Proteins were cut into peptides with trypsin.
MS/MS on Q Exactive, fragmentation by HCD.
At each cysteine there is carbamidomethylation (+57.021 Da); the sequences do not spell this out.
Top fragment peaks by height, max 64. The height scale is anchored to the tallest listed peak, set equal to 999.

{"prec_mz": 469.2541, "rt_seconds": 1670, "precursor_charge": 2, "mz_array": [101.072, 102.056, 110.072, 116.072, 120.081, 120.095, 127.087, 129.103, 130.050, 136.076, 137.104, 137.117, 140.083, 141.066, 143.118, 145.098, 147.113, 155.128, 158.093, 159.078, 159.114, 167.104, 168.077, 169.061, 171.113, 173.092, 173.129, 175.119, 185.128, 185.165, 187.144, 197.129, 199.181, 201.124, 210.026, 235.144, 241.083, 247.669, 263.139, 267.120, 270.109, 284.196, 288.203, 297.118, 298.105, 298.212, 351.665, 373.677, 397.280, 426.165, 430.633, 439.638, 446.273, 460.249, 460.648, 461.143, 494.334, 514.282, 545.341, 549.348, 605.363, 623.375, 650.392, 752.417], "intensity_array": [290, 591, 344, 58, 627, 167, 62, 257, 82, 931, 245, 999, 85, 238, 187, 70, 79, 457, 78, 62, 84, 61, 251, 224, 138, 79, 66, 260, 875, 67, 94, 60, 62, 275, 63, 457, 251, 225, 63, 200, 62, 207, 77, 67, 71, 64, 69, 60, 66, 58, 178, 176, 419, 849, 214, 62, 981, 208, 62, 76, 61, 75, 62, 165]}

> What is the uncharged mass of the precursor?
Result 936.494 Da; calc: (m/z − 1.00728) × 2.

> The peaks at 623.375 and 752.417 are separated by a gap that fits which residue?
The observed gap, 129.042, agrees with the residue mass of glutamate (E), 129.043.

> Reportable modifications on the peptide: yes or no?
Yes, the following: a heavy SILAC label on R8.

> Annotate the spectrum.
494.334	y(4)
185.128	y(1)
460.249	p-H2O 2+
102.056	imm(E)
101.072	a(1)
168.077	b(2)-H2O
247.669	y(4) 2+
169.061	b(2)-NH3
284.196	y(2)
752.417	y(6)
158.093	a(2)
623.375	y(5)
298.105	b(3)-NH3
297.118	b(3)-H2O
397.280	y(3)
605.363	y(5)-H2O
426.165	b(4)-H2O

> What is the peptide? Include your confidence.
QGEEPLVR[Label:13C(6)15N(4)]
Reliability: 0.99
Close rivals: none close

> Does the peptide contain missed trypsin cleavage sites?
Missed sites: 0.

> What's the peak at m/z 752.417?
The ion observed at m/z 752.417 is y(6). It represents the last 6 residues (EEPLVR), charge 1+.